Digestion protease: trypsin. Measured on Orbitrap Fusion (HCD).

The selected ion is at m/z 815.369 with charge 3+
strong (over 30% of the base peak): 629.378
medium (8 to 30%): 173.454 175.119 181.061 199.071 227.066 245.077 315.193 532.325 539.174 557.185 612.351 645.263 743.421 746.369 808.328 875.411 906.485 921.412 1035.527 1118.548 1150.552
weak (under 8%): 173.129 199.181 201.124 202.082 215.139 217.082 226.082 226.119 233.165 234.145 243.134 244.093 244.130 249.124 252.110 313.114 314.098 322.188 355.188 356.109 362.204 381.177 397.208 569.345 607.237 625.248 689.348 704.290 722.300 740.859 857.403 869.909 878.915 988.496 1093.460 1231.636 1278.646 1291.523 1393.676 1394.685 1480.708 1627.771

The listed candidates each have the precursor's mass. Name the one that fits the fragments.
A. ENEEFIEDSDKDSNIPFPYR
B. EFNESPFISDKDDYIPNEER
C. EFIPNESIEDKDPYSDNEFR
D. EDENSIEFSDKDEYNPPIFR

EDENSIEFSDKDEYNPPIFR, listed as D.

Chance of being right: 99%
Identified fragments: 175.119 (y1), 322.188 (y2), 532.325 (y4), 629.378 (y5), 315.193 (y5^2), 743.421 (y6), 906.485 (y7), 1035.527 (y8), 1150.552 (y9), 1278.646 (y10), 1393.676 (y11), 1480.708 (y12), 740.859 (y12^2), 1627.771 (y13), 878.915 (y14^2), 245.077 (b2), 612.351 (y5-NH3), 869.909 (y14-H2O^2), 227.066 (b2-H2O), 356.109 (b3-H2O), 557.185 (b5-H2O), 217.082 (a2), 173.129 (internal SI-CO), 201.124 (internal SI), 202.082 (internal NS), 215.139 (internal IE-CO), 226.082 (internal EN-H2O), 243.134 (internal IE), 244.093 (internal EN), 244.130 (internal DK), 1394.685 (y11+i)